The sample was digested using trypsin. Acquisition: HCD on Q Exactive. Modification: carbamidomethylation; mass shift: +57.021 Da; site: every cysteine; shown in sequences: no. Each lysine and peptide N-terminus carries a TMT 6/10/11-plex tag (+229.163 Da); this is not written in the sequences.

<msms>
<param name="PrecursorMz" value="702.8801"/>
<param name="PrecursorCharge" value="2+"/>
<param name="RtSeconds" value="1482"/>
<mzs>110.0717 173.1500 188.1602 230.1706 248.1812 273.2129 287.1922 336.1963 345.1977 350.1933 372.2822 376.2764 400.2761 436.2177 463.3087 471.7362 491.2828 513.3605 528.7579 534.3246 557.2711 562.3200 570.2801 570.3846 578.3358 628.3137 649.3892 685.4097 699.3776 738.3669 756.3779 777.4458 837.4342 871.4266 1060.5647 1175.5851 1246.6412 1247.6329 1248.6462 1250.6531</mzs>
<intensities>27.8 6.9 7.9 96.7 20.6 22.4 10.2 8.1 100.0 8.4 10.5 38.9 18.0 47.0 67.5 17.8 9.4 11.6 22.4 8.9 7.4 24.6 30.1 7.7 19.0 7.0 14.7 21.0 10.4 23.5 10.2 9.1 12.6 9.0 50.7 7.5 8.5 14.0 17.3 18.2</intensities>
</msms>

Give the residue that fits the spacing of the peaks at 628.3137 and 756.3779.
Gap 128.0642: glutamine (Q), residue mass 128.0586.

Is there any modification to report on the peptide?
Yes, the peptide carries deamidation on N1.

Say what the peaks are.
y1 = 376.2764; y2 = 463.3087; y3 = 649.3892; y4 = 777.4458; y7 = 1060.5647; b1 = 345.1977; b4 = 628.3137; b5 = 756.3779; b5-H2O = 738.3669; cleaved tag = 230.1706

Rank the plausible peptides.
N(+0.98)GPEQWSK (confidence 0.99)

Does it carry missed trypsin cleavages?
None were missed.

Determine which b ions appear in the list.
b1, b4 and b5.